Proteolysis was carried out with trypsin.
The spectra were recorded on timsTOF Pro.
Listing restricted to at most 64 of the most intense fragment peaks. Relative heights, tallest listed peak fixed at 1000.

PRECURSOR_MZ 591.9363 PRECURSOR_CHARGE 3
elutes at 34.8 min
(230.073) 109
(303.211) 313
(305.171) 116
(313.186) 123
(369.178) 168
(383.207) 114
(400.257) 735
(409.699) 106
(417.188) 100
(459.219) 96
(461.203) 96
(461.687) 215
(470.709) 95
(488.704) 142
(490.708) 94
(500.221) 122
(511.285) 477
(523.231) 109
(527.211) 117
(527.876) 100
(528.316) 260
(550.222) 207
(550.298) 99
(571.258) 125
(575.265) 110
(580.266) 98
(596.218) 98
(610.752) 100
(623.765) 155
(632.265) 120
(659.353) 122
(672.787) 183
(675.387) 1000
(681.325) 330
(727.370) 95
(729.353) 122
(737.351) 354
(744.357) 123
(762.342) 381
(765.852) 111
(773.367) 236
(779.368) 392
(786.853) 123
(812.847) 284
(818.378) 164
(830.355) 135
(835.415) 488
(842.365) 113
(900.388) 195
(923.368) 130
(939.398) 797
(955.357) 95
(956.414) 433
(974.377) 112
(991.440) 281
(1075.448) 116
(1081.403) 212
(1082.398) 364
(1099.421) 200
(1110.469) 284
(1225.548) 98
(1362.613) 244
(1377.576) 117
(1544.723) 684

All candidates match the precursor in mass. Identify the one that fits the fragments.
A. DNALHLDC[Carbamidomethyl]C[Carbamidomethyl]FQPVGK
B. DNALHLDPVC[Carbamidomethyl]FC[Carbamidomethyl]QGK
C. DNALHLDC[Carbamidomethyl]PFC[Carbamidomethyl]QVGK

Answer: A, DNALHLDC[Carbamidomethyl]C[Carbamidomethyl]FQPVGK.

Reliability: 0.99
Fragment ions: [(400.257, "y4"), (528.316, "y5"), (675.387, "y6"), (835.415, "y7"), (1110.469, "y9"), (737.351, "y12++"), (1544.723, "y13"), (230.073, "b2"), (779.368, "b7"), (939.398, "b8"), (1099.421, "b9"), (550.222, "b9++"), (623.765, "b10++"), (511.285, "y5-NH3"), (818.378, "y7-NH3"), (409.699, "y7-NH3++"), (762.342, "b7-NH3"), (461.203, "b8-H2O++"), (461.687, "b8-NH3++"), (1081.403, "b9-H2O"), (1082.398, "b9-NH3")]